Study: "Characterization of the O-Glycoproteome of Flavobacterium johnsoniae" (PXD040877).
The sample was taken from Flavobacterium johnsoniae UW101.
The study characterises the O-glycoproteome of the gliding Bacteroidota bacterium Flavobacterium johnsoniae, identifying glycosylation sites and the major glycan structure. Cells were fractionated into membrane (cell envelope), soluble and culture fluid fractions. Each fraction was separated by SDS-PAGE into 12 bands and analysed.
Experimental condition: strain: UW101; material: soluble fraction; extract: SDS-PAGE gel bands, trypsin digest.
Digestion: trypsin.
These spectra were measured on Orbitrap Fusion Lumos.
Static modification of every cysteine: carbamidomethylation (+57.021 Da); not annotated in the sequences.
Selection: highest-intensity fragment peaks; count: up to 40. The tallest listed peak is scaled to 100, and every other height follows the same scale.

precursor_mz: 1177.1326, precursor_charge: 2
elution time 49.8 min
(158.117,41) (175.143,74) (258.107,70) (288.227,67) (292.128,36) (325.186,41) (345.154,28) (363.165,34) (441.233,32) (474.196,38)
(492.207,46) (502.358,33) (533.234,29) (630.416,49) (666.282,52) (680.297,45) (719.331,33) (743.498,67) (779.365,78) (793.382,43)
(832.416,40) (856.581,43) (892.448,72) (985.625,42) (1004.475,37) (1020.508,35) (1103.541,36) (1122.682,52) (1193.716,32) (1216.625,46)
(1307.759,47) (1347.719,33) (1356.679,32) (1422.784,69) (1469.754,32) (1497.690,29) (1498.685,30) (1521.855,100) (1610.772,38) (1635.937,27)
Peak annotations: none made
Suggested sequence: not identified
Precursor neutral mass: 2352.251 Da